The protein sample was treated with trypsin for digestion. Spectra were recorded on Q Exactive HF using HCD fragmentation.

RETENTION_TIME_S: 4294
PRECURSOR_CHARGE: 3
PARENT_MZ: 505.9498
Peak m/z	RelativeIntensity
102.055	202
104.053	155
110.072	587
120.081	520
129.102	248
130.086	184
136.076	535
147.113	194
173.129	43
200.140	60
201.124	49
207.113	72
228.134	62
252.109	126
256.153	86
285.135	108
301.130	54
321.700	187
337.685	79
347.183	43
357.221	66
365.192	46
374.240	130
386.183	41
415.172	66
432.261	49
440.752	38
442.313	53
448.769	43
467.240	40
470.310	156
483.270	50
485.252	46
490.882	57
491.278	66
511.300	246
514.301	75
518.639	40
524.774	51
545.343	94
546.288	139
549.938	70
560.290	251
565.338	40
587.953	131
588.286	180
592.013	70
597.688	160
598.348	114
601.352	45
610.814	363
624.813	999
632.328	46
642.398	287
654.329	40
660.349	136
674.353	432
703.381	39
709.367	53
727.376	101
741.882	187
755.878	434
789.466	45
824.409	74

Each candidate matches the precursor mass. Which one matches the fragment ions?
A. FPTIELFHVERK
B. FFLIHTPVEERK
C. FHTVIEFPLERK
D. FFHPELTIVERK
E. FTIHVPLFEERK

C: FHTVIEFPLERK. Number of matched b and y ions: 2 for A, 2 for B, 10 for C, 2 for D and 2 for E.

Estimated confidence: very high
Annotated peaks: 102.055 immonium E, 110.072 immonium H, 120.081 immonium F, 129.102 y_1-H2O, 130.086 y_1-NH3, 147.113 y_1, 285.135 b_2, 321.700 y_5 2+, 386.183 b_3, 432.261 y_3, 467.240 b_4-H2O, 485.252 b_4, 545.343 y_4, 642.398 y_5, 709.367 b_6-H2O, 727.376 b_6, 789.466 y_6